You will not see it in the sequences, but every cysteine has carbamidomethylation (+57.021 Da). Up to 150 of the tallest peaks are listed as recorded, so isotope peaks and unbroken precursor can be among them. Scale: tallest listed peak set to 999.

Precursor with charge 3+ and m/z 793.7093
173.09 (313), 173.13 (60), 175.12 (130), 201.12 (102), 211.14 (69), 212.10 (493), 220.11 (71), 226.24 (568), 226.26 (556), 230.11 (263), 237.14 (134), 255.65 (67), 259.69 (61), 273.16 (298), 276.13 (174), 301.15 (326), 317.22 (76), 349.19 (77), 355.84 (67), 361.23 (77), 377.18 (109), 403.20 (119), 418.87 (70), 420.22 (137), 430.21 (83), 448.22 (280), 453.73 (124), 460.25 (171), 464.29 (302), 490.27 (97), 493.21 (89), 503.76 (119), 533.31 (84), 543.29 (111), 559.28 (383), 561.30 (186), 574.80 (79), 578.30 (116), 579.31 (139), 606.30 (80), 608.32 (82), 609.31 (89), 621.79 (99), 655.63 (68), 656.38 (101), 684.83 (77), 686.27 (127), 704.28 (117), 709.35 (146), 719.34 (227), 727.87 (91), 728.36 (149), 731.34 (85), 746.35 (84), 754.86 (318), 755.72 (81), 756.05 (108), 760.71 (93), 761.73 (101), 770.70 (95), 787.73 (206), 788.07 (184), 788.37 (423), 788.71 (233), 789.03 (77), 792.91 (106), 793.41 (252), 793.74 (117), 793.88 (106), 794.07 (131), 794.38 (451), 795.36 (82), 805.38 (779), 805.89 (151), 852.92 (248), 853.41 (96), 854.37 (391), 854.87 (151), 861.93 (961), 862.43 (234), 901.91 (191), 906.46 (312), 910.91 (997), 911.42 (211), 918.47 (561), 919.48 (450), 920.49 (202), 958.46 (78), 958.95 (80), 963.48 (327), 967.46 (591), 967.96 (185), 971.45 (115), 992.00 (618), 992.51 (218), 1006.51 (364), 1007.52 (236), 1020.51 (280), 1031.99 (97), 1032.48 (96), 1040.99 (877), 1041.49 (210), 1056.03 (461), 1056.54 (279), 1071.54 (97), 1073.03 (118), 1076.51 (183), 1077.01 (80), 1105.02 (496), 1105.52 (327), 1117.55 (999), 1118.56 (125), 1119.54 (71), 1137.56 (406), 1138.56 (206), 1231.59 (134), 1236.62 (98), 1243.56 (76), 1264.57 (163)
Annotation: y1 at 175.12 | y4 at 578.30 | y5 at 709.35 | y7 at 919.48 | y7^2+ at 460.25 | y8 at 1006.51 | y8^2+ at 503.76 | y9 at 1137.56 | y10 at 1236.62 | b6 at 686.27 | y9-18 at 1119.54 | y7 iso1 at 920.49 | y8 iso1 at 1007.52 | y9 iso1 at 1138.56
Peptide matches:
1. DDNNQVSLEQVMSPIMQQFR - 90%
PTMs: none
Precursor error: +2.8 ppm
Bonds covered: 8 of 19

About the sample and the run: Species of origin: Arabidopsis thaliana. The study tracks how the Arabidopsis phosphoproteome responds to abscisic acid over time in shoots and roots. Two-week-old wild-type Col-0 seedlings were treated with 50 µM ABA for 0, 15, 30 and 90 min, with three independent biological replicates per condition. Conditions of this sample: strain: Col-0; genotype: wild type; material: shoot; treatment: abscisic acid (ABA); dose: 50 µM; time: 90 min; extract: phosphopeptide enrichment (HAMMOC). Enzyme used for proteolysis: trypsin. Fragmentation by HCD; spectra measured on Q Exactive.